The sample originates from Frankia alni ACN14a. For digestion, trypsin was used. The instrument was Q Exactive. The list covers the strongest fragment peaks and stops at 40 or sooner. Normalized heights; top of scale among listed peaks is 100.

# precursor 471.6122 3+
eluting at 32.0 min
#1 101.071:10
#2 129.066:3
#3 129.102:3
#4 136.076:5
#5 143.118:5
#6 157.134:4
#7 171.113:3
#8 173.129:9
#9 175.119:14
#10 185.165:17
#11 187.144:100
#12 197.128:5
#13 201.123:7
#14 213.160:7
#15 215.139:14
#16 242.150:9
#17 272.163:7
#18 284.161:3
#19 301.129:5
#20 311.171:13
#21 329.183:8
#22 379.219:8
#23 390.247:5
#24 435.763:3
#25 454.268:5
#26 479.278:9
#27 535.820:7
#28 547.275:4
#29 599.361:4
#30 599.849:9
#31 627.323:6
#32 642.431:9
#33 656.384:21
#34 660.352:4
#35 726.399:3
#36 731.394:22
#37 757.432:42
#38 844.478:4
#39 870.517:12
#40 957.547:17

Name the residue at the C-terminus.
Arginine (R).

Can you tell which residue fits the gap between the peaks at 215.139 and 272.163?
Spacing 57.024 -> glycine (G), residue mass 57.021.

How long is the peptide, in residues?
Number of residues: 14.

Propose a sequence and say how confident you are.
1) TLGALSITGQPAKR 99%

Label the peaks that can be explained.
101.071  Imm-Q
129.066  internal GA
143.118  internal LG-CO
171.113  internal LG
173.129  internal LS-CO
175.119  y1
187.144  a2
197.128  b2-H2O
201.123  internal LS
215.139  b2
242.150  internal LGA
272.163  b3
329.183  internal GALS
379.219  y7++
435.763  y8++
479.278  y9++
535.820  y10++
599.361  y5
599.849  y12++
656.384  y6
870.517  y8
957.547  y9

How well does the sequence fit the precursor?
The theoretical value, m/z 471.6122, yields a relative error of 0.0 ppm.